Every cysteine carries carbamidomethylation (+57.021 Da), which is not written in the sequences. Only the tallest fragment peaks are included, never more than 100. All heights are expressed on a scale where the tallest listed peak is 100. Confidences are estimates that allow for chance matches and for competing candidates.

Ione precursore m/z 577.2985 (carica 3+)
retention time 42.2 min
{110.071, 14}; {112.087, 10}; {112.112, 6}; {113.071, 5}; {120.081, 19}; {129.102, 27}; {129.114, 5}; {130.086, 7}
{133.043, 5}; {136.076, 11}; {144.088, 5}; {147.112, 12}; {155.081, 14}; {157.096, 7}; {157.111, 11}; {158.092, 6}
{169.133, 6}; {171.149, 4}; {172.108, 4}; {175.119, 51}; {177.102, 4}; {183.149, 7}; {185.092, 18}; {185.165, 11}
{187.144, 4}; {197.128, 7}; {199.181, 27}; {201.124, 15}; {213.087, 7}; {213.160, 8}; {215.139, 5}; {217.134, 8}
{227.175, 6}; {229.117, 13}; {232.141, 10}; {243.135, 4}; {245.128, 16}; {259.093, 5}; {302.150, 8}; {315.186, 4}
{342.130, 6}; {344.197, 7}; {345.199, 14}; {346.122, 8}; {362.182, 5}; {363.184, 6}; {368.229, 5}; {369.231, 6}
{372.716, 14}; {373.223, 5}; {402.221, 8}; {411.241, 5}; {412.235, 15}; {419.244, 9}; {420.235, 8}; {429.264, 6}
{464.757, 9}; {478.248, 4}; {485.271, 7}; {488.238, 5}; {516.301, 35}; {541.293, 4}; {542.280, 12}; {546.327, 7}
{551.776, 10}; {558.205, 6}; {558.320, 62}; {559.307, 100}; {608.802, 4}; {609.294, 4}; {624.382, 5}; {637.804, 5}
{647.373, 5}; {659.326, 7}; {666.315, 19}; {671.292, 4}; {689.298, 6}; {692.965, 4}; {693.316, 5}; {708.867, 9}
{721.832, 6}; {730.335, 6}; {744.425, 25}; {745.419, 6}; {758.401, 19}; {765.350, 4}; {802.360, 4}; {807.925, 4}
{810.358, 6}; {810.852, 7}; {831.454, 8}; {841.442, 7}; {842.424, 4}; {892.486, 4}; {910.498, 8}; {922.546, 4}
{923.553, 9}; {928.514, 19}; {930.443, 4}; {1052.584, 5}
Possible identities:
  ETSEELLPSPTATQVK (highly likely, 90%)
Modified residues: none; Formula: C74H124N18O29; Calculated monoisotopic mass: 1728.8782 Da; Matched intensity: 16%; Bond coverage: 7 of 15; From protein: NADH dehydrogenase [ubiquinone] 1 alpha subcomplex assembly factor 2 (Ndufaf2, Q59J78); Precursor neutral mass: 1728.874 Da
Labelled peaks: 129.102 = y1-H2O; 744.425 = y7; 928.514 = y9; 372.716 = y7++; 147.112 = y1; 464.757 = y9++; 910.498 = y9-H2O; 831.454 = y8; 546.327 = y5; 130.086 = y1-NH3; 213.087 = b2-H2O; 689.298 = b6; 558.205 = b5-H2O; 647.373 = y6; 671.292 = b6-H2O; 315.186 = y6-H2O++

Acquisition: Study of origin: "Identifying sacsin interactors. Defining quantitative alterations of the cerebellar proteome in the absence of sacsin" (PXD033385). Species listed for the study: Homo sapiens and Mus musculus. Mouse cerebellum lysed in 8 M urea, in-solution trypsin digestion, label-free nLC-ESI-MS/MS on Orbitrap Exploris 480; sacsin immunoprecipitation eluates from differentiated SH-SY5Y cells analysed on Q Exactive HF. Digested with trypsin. Ion dissociation was performed by HCD.